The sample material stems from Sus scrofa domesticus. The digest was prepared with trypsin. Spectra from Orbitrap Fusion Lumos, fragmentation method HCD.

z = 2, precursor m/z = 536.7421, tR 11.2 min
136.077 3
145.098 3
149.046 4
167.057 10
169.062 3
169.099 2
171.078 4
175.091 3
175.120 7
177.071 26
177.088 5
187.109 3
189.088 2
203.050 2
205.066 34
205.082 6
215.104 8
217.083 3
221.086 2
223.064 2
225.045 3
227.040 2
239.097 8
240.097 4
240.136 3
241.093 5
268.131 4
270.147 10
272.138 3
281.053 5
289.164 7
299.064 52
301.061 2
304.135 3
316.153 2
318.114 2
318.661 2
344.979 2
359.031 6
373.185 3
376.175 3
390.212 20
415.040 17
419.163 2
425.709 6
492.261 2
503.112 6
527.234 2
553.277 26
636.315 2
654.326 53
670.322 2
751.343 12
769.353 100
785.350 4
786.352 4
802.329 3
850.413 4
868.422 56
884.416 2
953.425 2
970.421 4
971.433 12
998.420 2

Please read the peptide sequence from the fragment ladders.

The precursor has m/z 536.7421 and charge 2+, which gives a neutral mass of 1071.470 Da.

y series, read from the C-terminus, beginning at water plus a proton (19.018):
y1 175.120: +156.102 = R
y2 289.164: +114.044 = N
y3 390.212: +101.048 = T
y4 553.277: +163.065 = Y
y5 654.326: +101.049 = T
y6 769.353: +115.027 = D
y7 868.422: +99.069 = V
y8 971.433: +103.011 = C
Last y ion to whole peptide (MH+): 101.04 = T

b series read N-terminus first; origin at a proton (1.007):
b2 205.066: +204.059 = tentatively G + M(+15.99), order unknown
b3 304.135: +99.069 = V
b4 419.163: +115.028 = D

TCVDTYTNR matches; calculated mass 1071.466 Da.

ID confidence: 0.99
Annotation: 136.077 (imm Y), 175.120 (y1), 177.071 (a2), 187.109 (internal VD-CO), 189.088 (internal DT-CO), 205.066 (b2), 215.104 (internal VD), 217.083 (internal DT), 272.138 (y2-NH3), 289.164 (y2), 304.135 (b3), 316.153 (internal VDT), 318.114 (internal CVD), 318.661 (y5-H2O++), 373.185 (y3-NH3), 376.175 (y6-H2O++), 390.212 (y3), 419.163 (b4), 425.709 (y7-H2O++), 553.277 (y4), 636.315 (y5-H2O), 654.326 (y5), 751.343 (y6-H2O), 769.353 (y6), 850.413 (y7-H2O), 868.422 (y7), 953.425 (y8-H2O), 971.433 (y8)